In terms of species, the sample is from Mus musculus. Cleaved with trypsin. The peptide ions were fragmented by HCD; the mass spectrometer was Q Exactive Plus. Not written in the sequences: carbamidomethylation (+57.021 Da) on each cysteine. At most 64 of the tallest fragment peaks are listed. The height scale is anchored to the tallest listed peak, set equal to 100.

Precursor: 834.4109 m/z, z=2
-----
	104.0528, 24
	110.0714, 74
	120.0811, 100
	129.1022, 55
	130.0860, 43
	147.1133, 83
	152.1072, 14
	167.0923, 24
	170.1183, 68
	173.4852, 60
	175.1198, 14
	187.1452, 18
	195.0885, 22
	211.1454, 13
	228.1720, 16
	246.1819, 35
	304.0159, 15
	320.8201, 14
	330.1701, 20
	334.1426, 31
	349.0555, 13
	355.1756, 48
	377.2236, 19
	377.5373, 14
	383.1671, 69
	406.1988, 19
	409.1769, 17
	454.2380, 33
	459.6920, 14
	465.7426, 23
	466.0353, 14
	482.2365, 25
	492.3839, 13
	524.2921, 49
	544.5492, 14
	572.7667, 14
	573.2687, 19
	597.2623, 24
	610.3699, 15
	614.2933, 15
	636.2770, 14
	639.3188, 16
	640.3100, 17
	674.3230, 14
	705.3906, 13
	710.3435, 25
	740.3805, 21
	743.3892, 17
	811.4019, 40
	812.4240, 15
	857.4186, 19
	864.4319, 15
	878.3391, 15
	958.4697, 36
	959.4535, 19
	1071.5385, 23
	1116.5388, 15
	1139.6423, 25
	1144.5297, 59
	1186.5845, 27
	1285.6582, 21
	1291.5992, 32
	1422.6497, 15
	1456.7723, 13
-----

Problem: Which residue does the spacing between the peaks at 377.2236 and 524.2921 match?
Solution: They sit 147.0685 apart, and that matches phenylalanine (F) (residue mass 147.0684).

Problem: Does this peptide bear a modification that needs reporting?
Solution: Yes, it is modified: hydroxyisobutyrylation on K7.

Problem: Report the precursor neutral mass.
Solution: Applying (m/z − 1.00728) × 2 yields 1666.807 Da.

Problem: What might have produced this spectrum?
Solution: TSGHVDK[+86.0368]FADFMVK
Certainty: 0.90

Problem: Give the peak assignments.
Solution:
imm(M) 104.0528
imm(H) 110.0714
imm(F) 120.0811
y1-H2O 129.1022
y1-NH3 130.0860
y1 147.1133
internal-GH-CO 167.0923
internal-GH 195.0885
y2-H2O 228.1720
y2 246.1819
internal-FAD 334.1426
a4 355.1756
y3 377.2236
b4 383.1671
b7++ 406.1988
b5 482.2365
y4 524.2921
b10++ 572.7667
b10++ M+1 573.2687
b6 597.2623
y5 639.3188
y6 710.3435
y12++ 740.3805
b7 811.4019
y7 857.4186
b8 958.4697
y8 1071.5385
a10 1116.5388
b10 1144.5297
y9 1186.5845
y10 1285.6582
b11 1291.5992
b12 1422.6497

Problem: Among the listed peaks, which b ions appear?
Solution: b4, b5, b6, b7, b8, b10, b11 and b12.

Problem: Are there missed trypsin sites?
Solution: Zero.

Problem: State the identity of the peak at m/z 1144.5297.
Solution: What appears at m/z 1144.5297 is b10, namely the first 10 residues (TSGHVDKFAD), charge 1+.

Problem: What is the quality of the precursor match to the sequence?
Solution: Calculated m/z 834.4085 implies an error of +2.8 ppm.